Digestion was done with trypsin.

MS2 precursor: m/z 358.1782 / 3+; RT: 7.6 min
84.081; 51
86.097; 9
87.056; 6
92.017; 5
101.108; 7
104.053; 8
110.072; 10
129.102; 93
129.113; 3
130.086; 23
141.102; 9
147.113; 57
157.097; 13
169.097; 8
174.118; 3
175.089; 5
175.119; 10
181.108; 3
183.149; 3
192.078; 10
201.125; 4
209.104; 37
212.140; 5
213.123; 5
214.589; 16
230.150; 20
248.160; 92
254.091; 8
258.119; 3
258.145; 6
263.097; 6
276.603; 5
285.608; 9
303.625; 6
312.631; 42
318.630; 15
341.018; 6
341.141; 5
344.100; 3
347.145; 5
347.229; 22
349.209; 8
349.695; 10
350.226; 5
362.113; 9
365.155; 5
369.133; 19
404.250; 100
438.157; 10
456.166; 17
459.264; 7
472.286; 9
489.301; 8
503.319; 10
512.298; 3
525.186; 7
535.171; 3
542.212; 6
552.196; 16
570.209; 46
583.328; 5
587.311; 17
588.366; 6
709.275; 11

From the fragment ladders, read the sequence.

Neutral precursor mass: 1071.513 Da, from m/z 358.1782 at charge 3+.

y ladder, starting at 19.018 for water plus a proton, read from the C-terminus:
y1 147.113: +128.095 = K
y2 248.160: +101.047 = T
y3 347.229: +99.069 = V
y4 404.250: +57.021 = G
y5 503.319: +99.069 = V
Gap between the last y ion and the whole peptide (MH+): 569.20 = an unassigned stretch

In the b series, reading runs from the N-terminus and begins at a proton (1.007):
b2 209.104: +208.097 = possibly A + H
b3 369.133: +160.029 = C(+57.02)
b4 456.166: +87.033 = S
b5 570.209: +114.043 = N

These singly charged ions give only part of the sequence: [208.097 Da]C[Carbamidomethyl]SNVGVTK.

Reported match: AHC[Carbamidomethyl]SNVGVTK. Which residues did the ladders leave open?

- AH: calculated 208.096, observed 208.097
Its calculated mass is 1071.513 Da, and the precursor gives 1071.513.

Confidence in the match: 0.99
Assignments: y1 147.113 | y2 248.160 | y3 347.229 | y3 2+ 174.118 | y4 404.250 | y5 503.319 | b2 209.104 | b3 369.133 | b4 456.166 | b5 570.209 | b5 2+ 285.608 | y1-H2O 129.102 | y1-NH3 130.086 | y2-H2O 230.150 | b4-H2O 438.157 | b5-H2O 552.196 | b5-H2O 2+ 276.603 | b7-NH3 709.275 | a2 181.108 | a3 341.141 | a5 542.212 | internal-VG 157.097 | internal-VT 201.125 | internal-GVT 258.145 | internal-C[Carbamidomethyl]SN-H2O 344.100 | internal-C[Carbamidomethyl]SN 362.113 | immonium K-NH3 84.081 | immonium N 87.056 | immonium K 101.108 | immonium H 110.072